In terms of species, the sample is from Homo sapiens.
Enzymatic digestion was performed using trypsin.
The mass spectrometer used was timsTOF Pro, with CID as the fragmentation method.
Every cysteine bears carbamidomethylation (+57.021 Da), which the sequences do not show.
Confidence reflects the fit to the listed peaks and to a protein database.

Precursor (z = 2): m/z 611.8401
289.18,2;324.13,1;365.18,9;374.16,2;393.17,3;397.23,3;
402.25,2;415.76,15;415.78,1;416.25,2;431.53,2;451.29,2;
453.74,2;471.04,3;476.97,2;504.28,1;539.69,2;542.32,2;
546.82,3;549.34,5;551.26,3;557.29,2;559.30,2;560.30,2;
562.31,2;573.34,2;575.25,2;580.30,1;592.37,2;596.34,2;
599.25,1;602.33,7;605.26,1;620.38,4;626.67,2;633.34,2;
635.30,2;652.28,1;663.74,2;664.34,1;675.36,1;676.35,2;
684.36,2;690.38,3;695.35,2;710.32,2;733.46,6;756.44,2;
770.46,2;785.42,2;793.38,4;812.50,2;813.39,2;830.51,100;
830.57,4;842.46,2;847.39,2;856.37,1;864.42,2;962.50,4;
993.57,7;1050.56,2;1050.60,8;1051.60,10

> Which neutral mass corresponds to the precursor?
1221.666 Da, found by subtracting 1.00728 from the m/z and multiplying the difference by 2.

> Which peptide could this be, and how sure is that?
ATGYPLAFIAAK (99%)

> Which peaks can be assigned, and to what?
549.34 → y5
620.38 → y6
733.46 → y7
830.51 → y8
415.76 → y8 2+
993.57 → y9
1050.60 → y10
393.17 → b4
365.18 → a4
1051.60 → y10 isotope

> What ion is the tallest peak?
m/z 830.51 is identified as y8, representing the last 8 residues (PLAFIAAK), charge 1+.

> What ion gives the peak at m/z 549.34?
m/z: 549.34 | Ion: y5 | Description: the last 5 residues (FIAAK), charge 1+

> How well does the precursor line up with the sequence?
Theoretical m/z 611.8452; mass error -8.3 ppm.

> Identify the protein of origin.
Carbamoyl-phosphate synthase [ammonia], mitochondrial (CPS1, P31327), residues 729 to 740.